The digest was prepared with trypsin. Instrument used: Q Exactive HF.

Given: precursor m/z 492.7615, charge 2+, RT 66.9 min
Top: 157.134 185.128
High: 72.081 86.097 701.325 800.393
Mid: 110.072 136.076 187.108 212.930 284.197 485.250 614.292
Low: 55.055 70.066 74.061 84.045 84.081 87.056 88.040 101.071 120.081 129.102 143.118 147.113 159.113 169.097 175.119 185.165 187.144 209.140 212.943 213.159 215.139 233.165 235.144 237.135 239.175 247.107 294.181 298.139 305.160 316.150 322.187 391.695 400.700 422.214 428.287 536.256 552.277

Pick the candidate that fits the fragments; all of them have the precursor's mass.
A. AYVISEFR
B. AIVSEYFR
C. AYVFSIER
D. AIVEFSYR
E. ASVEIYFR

AIVSEYFR, candidate B.

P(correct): 99%
Peak identities: 72.081 -> imm. V | 84.045 -> imm. E-H2O | 86.097 -> imm. L/I | 120.081 -> imm. F | 136.076 -> imm. Y | 157.134 -> a2 | 159.113 -> int. VS-CO | 169.097 -> int. VS-H2O | 175.119 -> y1 | 185.128 -> b2 | 185.165 -> int. IV-CO | 187.108 -> int. VS | 213.159 -> int. IV | 284.197 -> b3 | 298.139 -> int. VSE-H2O | 305.160 -> y2-NH3 | 316.150 -> int. VSE | 322.187 -> y2 | 391.695 -> y6-H2O++ | 400.700 -> y6++ | 485.250 -> y3 | 614.292 -> y4 | 701.325 -> y5 | 800.393 -> y6